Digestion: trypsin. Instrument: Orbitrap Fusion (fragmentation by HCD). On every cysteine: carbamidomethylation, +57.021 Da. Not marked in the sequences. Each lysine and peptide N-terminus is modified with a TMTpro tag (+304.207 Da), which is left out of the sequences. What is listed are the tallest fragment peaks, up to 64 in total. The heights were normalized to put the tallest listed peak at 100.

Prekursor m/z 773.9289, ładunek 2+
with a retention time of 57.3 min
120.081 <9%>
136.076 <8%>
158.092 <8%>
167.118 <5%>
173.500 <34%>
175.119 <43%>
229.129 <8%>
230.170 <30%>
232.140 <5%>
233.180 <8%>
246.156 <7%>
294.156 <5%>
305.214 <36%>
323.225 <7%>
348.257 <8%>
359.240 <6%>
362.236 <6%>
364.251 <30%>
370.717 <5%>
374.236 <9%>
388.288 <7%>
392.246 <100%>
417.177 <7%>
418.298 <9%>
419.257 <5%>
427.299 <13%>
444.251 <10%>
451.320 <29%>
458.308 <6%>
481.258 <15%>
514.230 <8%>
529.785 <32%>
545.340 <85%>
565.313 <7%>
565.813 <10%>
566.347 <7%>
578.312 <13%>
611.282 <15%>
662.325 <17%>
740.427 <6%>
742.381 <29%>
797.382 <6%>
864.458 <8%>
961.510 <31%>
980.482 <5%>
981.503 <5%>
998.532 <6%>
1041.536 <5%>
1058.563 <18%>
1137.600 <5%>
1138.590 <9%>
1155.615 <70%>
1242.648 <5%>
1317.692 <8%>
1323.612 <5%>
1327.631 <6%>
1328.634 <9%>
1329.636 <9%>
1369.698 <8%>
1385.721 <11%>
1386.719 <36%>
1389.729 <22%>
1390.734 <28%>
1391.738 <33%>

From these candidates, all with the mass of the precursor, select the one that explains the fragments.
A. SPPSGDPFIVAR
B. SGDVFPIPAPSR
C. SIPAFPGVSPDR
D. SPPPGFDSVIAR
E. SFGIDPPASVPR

It is D, SPPPGFDSVIAR. Matches (b and y ions) = 10 for A, 4 for B, 4 for C, 14 for D and 4 for E.

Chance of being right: 99%
Assignments: 120.081 immonium F, 158.092 y1-NH3, 175.119 y1, 229.129 y2-NH3, 246.156 y2, 305.214 cleaved tag, 359.240 y3, 364.251 a1, 392.246 b1, 417.177 int. PGFD, 458.308 y4, 481.258 y9++, 514.230 int. PPGFD, 529.785 y10++, 545.340 y5, 578.312 y11++, 611.282 int. PPPGFD, 740.427 b5, 864.458 y8, 961.510 y9, 1041.536 y10-NH3, 1058.563 y10, 1137.600 y11-H2O, 1138.590 y11-NH3, 1155.615 y11